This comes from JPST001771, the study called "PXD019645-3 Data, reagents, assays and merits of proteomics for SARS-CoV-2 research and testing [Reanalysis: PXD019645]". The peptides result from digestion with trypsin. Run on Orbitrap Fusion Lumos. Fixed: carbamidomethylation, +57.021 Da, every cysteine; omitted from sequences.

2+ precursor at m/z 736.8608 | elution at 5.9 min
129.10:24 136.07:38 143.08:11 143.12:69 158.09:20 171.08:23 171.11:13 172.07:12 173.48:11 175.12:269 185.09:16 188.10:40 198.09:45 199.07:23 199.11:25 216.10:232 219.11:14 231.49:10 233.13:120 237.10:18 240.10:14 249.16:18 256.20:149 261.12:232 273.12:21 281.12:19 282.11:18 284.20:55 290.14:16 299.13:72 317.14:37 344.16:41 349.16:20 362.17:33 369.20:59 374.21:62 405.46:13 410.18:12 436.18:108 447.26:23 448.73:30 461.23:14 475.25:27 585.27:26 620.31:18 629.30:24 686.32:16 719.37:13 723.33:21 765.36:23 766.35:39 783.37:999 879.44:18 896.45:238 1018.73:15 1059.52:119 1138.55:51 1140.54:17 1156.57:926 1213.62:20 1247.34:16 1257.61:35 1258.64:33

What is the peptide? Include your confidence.
NTTPYLPTSEGHR
P(correct): 0.99
Could also be: n/a

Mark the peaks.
[(175.12, "y1+ +R"), (369.20, "y3+ +GH"), (585.27, "y5+ +SE"), (686.32, "y6+ +T"), (783.37, "y7+ +P"), (896.45, "y8+ +L"), (448.73, "y8++"), (1059.52, "y9+ +Y"), (1156.57, "y10+ +P"), (1257.61, "y11+ +T"), (629.30, "y11++"), (216.10, "b2+ +NT"), (317.14, "b3+ +T"), (158.09, "y1-NH3+"), (765.36, "y7-H2O+"), (766.35, "y7-NH3+"), (1138.55, "y10-H2O+"), (620.31, "y11-H2O++"), (198.09, "b2-H2O+"), (199.07, "b2-NH3+"), (299.13, "b3-H2O+"), (188.10, "a2+"), (171.11, "int TP-CO"), (199.11, "int TP"), (233.13, "int PY-CO"), (261.12, "int PY"), (344.16, "int TPY-H2O"), (362.17, "int TPY"), (374.21, "int PYL"), (475.25, "int TPYL"), (136.07, "imm(Y)")]